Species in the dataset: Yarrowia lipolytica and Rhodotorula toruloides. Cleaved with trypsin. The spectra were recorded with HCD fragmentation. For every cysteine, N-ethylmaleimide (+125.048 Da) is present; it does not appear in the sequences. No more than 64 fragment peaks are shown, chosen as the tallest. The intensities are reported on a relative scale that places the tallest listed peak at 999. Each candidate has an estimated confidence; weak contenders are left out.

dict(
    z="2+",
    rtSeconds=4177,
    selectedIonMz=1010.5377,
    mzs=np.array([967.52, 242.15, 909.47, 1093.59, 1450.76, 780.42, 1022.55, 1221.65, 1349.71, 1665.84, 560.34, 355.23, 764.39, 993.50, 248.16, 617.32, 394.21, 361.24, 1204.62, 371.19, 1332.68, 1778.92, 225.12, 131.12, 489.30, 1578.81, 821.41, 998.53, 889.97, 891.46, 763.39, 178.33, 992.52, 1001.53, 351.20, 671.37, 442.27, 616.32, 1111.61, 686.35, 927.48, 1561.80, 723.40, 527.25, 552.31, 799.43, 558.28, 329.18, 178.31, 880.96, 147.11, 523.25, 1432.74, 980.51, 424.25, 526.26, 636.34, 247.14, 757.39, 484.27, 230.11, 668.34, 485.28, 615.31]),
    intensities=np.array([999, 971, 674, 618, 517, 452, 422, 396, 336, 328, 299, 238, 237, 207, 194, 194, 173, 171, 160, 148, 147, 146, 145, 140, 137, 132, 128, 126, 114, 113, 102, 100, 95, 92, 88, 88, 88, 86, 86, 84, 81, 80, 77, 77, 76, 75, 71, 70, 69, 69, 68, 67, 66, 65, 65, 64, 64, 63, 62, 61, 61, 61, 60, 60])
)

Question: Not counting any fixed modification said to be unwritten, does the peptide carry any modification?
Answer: Nope.

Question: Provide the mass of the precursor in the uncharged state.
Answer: 2019.061 Da, i.e. (m/z − 1.00728) × 2.

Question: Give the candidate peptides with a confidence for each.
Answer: {"LQLSQTQQAIEGYAQLTK": 0.99}

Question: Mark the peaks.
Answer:
mz,ion
147.11,y1 +K
248.16,y2 +T
361.24,y3 +L
489.30,y4 +Q
560.34,y5 +A
723.40,y6 +Y
780.42,y7 +G
909.47,y8 +E
1022.55,y9 +I
1093.59,y10 +A
1221.65,y11 +Q
1349.71,y12 +Q
1450.76,y13 +T
1578.81,y14 +Q
1665.84,y15 +S
1778.92,y16 +L
889.97,y16^2
242.15,b2 +LQ
355.23,b3 +L
442.27,b4 +S
671.37,b6 +QT
799.43,b7 +Q
927.48,b8 +Q
998.53,b9 +A
1111.61,b10 +I
891.46,y8-H2O
1204.62,y11-NH3
1332.68,y12-NH3
1432.74,y13-H2O
880.96,y16-H2O^2
225.12,b2-NH3
424.25,b4-H2O
552.31,b5-H2O
980.51,b9-H2O
1001.53,parent-H2O^2
230.11,internal-QT
329.18,internal-QLS
371.19,internal-AIEG